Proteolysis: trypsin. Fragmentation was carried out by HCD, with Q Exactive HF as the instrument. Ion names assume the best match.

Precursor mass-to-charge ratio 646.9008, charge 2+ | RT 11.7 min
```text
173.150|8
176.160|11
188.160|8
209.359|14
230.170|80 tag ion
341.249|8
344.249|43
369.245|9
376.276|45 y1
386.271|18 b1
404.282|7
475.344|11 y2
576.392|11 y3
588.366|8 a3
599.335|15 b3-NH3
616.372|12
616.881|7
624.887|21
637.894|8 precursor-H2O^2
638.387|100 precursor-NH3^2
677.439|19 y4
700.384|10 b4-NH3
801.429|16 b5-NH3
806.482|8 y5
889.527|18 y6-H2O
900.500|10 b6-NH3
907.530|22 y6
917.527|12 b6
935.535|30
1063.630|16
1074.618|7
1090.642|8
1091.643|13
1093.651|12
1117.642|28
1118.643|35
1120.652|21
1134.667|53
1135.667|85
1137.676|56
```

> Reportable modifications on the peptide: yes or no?
Yes; a TMT 6/10/11-plex tag on the N-terminus and a TMT 6/10/11-plex tag on K7.

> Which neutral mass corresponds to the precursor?
1291.787 Da, from (m/z − 1.00728) × 2.

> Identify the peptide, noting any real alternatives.
[TMT6plex]-RTETTVK[TMT6plex]
Estimated probability: 99%

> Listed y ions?
y1, y2, y3, y4, y5 and y6.

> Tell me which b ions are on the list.
b1 and b6.